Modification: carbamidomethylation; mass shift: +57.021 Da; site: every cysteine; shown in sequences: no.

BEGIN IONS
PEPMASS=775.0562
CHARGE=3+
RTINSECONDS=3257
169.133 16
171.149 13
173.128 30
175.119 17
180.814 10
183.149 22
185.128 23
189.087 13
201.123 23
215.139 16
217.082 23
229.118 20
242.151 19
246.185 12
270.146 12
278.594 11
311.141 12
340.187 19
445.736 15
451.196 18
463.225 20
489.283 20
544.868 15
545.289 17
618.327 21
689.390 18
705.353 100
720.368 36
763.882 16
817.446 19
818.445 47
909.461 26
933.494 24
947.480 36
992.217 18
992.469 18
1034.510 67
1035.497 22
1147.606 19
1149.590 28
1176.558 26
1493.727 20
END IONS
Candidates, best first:
- ALFDM(ox)KPEEVISEISESNLR [0.90]
Formula: C100H163N25O36S
Bonds covered: 9 of 19
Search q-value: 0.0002
Species: Anaerostipes caccae
Neutral mass: 2322.147 Da
Residues whose order the peaks leave open: A1-L2, F3-V10, S17-L19
Assignments: y1 = 175.119 | b2 = 185.128 | y4 = 489.283 | y5 = 618.327 | y6 = 705.353 | y7 = 818.445 | y8 = 947.480 | y9 = 1034.510 | y10 = 1147.606 | b10 = 1176.558

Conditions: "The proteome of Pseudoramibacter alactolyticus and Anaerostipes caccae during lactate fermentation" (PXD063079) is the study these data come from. Species listed for the study: Anaerostipes caccae and Pseudoramibacter alactolyticus. Proteomics of the chain-elongating bacteria Pseudoramibacter alactolyticus and Anaerostipes caccae grown on lactate with added acetate. For P. alactolyticus, the effect of leaving out acetate on the soluble proteome was also tested by comparing cultures grown on lactate with and without acetate. Sample details: material: cells; time: mid-exponential phase. Protein cleavage by trypsin. Measured on Q Exactive (HCD).